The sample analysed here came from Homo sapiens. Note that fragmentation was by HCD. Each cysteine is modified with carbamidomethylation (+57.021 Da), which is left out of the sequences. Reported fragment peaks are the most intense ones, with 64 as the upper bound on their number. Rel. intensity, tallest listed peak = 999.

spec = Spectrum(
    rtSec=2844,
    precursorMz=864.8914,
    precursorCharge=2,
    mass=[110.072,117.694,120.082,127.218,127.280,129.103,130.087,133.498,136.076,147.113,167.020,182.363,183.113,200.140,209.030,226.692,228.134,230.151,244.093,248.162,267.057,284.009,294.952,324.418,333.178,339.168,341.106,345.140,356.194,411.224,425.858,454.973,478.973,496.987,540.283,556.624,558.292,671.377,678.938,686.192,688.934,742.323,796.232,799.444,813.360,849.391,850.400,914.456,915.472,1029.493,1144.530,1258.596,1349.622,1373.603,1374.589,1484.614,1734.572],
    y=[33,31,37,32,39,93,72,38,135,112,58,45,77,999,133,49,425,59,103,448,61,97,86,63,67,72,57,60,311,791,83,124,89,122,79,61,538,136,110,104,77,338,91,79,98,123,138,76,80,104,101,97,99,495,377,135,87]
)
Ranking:
- NLQDNDDDQLFYTK (confidence 99%)
Annotation:
| m/z | ion |
|---|---|
| 147.11 | y(1) |
| 248.16 | y(2) |
| 411.22 | y(3) |
| 558.29 | y(4) |
| 671.38 | y(5) |
| 799.44 | y(6) |
| 914.46 | y(7) |
| 1029.49 | y(8) |
| 1144.53 | y(9) |
| 1373.60 | y(11) |
| 228.13 | b(2) |
| 356.19 | b(3) |
| 129.10 | y(1)-H2O |
| 130.09 | y(1)-NH3 |
| 230.15 | y(2)-H2O |
| 540.28 | y(4)-H2O |
| 1484.61 | y(12)-NH3 |
| 742.32 | y(12)-H2O^2 |
| 339.17 | b(3)-NH3 |
| 200.14 | a(2) |
| 244.09 | int. QD |
| 120.08 | F immonium |
| 136.08 | Y immonium |